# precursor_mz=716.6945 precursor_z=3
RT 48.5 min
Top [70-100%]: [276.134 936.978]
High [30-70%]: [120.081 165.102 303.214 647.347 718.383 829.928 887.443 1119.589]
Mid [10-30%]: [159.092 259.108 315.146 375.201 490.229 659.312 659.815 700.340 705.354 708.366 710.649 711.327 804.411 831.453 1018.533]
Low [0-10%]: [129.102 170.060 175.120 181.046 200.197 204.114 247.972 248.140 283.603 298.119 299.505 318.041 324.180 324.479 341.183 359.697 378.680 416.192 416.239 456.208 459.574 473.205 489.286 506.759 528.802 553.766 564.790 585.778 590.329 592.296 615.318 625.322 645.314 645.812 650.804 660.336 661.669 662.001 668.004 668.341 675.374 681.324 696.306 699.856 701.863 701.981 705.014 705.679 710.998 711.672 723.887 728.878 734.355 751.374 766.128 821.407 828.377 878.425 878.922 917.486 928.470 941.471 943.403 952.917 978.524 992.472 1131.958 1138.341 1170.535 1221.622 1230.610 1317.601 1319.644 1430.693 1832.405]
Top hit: FQVDPDKPNEFLAGTADKR
Estimated confidence: 99%
Alternatives: none
Monoisotopic mass: 2147.0647 Da
Bonds covered: 13 of 18
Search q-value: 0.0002
Organism: Schizosaccharomyces pombe
Neutral mass: 2147.062 Da
Residues whose order the peaks leave open: F1-Q2, P5-D6, K7-P8, N9-E10, A16-D17
Ions assigned:
276.134 → b2
936.978 → y17++
829.928 → y15++
718.383 → y7
120.081 → immonium F
887.443 → y16++
647.347 → y6
303.214 → y2
490.229 → b4
375.201 → b3
259.108 → b2-NH3
831.453 → y8
659.815 → b11++ iso1
659.312 → b11++
1317.601 → b11
585.778 → b10++
359.697 → y7++
723.887 → y13++
341.183 → int(PDK)
248.140 → a2
456.208 → int(DPDK)
416.239 → y8++
324.180 → y6++
590.329 → y5
751.374 → b13++
175.120 → y1
821.407 → b15-H2O++
1170.535 → b10
473.205 → b4-NH3
978.524 → y9
928.470 → y17-NH3++
1430.693 → b12
878.922 → y16-NH3++
1221.622 → y11
681.324 → int(PDKPNE)
489.286 → y4
878.425 → y16-H2O++
650.804 → b11-NH3++

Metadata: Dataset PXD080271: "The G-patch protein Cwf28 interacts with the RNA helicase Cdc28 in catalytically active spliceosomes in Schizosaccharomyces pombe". Derived from Schizosaccharomyces pombe. Conditions of this sample: strain: h- cwf28-TAP::KanMX4; genotype: Cwf28 C-terminally TAP-tagged; material: tandem affinity purification eluate from cells; treatment: bait: Cwf28-TAP; medium: YE + 5S, 32 °C; extract: tandem affinity purification, tryptic digest. Cleaved with trypsin. Fragmentation by HCD; spectra measured on LTQ Orbitrap Elite.